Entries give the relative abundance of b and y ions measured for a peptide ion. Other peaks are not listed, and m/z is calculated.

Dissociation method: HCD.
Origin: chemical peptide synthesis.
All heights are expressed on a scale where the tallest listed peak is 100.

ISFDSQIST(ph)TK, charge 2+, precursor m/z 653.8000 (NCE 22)
- 147.113 5 y1
- 201.123 61 b2
- 429.174 7 y3
- 463.219 22 b4
- 516.207 47 y4
- 553.742 72 y9 2+
- 597.258 30 y10 2+
- 629.291 25 y5
- 678.309 16 b6
- 757.349 6 y6
- 791.393 17 b7
- 844.381 38 y7
- 878.425 5 b8
- 959.408 49 y8
- 1106.477 100 y9
- 1193.509 68 y10

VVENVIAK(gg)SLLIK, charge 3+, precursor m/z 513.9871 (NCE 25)
- 147.113 14 y1
- 199.144 35 b2
- 260.197 8 y2
- 328.187 2 b3
- 373.281 8 y3
- 408.271 7 y6 2+
- 442.230 13 b4
- 443.790 18 y7 2+
- 486.365 4 y4
- 500.332 13 y8 2+
- 541.298 23 b5
- 549.866 5 y9 2+
- 573.397 20 y5
- 606.887 10 y10 2+
- 640.882 2 b11 2+
- 654.382 6 b6
- 671.409 100 y11 2+
- 697.424 1 b12 2+
- 720.943 53 y12 2+
- 725.419 2 b7
- 815.535 17 y6
- 886.572 49 y7
- 999.656 24 y8
- 1098.724 4 y9
- 1167.673 1 b10
- 1212.767 1 y10
- 1341.810 1 y11

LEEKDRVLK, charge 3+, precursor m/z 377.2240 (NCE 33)
- 147.113 100 y1
- 243.134 23 b2
- 258.187 4 y4 2+
- 260.197 32 y2
- 315.700 7 y5 2+
- 359.265 6 y3
- 379.748 41 y6 2+
- 386.203 15 b6 2+
- 444.269 38 y7 2+
- 508.790 34 y8 2+
- 515.366 39 y4
- 615.298 1 b5
- 630.393 99 y5
- 758.488 49 y6
- 771.400 3 b6
- 870.468 24 b7
- 887.531 7 y7